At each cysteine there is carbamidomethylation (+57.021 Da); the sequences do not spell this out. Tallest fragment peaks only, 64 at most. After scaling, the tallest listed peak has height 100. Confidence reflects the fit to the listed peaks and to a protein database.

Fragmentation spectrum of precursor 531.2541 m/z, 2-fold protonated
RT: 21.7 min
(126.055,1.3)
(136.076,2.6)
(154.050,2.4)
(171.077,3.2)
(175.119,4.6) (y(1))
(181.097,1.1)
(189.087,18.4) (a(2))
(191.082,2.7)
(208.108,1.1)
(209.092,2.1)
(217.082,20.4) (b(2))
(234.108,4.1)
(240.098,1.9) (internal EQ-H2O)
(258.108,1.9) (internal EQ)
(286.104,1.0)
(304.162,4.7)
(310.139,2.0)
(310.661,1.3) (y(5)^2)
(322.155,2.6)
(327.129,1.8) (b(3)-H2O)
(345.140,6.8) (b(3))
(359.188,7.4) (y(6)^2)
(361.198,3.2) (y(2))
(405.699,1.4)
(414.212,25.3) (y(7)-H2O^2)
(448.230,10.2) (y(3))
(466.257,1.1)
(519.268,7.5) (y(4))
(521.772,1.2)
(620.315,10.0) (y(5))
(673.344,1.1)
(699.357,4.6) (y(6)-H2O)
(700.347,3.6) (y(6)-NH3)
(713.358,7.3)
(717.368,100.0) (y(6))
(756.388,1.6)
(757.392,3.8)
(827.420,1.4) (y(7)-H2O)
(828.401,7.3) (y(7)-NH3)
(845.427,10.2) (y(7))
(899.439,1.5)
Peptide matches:
  SEQPTASWR - 99%
Calculated monoisotopic mass: 1060.4938 Da
Error: -0.1 ppm
Intensity explained: 83%
Bonds covered: 7 of 8
Order taken from the database: S1-E2

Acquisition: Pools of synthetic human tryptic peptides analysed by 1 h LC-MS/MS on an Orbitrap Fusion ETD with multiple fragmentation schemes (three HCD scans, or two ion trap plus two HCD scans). Sample details: run type: standard. For these spectra the fragmentation method was HCD. Sample: chemically synthesised peptides.